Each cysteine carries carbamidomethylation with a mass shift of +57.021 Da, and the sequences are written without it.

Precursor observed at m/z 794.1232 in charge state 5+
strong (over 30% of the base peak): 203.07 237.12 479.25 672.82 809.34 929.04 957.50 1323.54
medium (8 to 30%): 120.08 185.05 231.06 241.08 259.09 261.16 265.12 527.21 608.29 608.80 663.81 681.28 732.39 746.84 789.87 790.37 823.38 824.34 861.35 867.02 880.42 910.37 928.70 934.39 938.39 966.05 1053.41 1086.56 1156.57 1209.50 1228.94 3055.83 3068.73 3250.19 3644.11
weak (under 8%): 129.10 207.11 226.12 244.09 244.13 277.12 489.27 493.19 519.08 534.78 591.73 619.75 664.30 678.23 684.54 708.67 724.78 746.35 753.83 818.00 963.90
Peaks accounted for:
261.16	y2 +NK
489.27	y4 +VE
732.39	y6 +DK
957.50	y9 +PGA
479.25	y9^2
1086.56	y10 +E
608.29	y11^2 +E
672.82	y12^2 +E
746.35	y13^2 +F
789.87	y14^2 +S
938.39	b8
129.10	y1-H2O
244.13	y2-NH3
534.78	y10-H2O^2
663.81	y12-H2O^2
664.30	y12-NH3^2
226.12	PGA internal
244.09	GAD internal
493.19	SFEE internal
120.08	imm F
608.80	y11^2+i
790.37	y14^2+i
Top candidate: DEAHLQEDQ(deam)GEEECFHDCSASFEEEPGADKVENK
Conf.: 50%
Other possibilities: DEAHLQ(deam)EDQGEEECFHDCSASFEEEPGADKVENK - 20%; DEAHLQEDQGEEECFHDCSASFEEEPGADKVENK selected as M+1 - 15%
From protein: Tetratricopeptide repeat protein 1 (TTC1, Q99614)
Residues: 49-82
Neutral mass: 3965.580 Da

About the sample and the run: The biological material was derived from Homo sapiens. The peptide ions were fragmented by HCD.